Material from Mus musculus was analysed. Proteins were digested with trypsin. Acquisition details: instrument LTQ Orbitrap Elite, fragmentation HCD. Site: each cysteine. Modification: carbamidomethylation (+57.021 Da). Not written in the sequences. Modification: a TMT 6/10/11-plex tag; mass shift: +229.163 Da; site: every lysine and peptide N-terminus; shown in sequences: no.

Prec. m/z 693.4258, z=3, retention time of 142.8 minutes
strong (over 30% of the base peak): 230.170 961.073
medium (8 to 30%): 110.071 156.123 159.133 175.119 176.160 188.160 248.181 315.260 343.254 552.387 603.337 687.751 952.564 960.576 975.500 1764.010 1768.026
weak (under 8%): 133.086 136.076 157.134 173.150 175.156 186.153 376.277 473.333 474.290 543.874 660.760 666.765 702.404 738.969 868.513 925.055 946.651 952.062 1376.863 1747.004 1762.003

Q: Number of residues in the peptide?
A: The peptide has 12 residues.

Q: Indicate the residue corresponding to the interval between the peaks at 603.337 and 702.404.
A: The gap is 99.067, which matches valine (V), residue mass 99.068.

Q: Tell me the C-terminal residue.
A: Arginine, i.e. R.

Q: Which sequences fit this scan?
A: LMEVSADKTKIR
Match probability: 99%
Also possible: none

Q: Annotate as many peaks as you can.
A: y1 (175.12), whole tag (230.17), a1 (315.26), b1 (343.25), b2 (474.29), y5-NH3(2+) (543.87), y5(2+) (552.39), b3 (603.34), parent-NH3(3+) (687.75), b4 (702.40), y11(2+) (868.51), b7 (975.50), y8 (1376.86)

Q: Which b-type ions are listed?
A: b1, b2, b3, b4 and b7.

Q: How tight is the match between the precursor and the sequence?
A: Calc. m/z 693.4252, error +0.9 ppm.

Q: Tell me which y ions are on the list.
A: y1, y5, y8 and y11.

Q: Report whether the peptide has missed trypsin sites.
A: The number of missed sites is 2: after K8 and K10.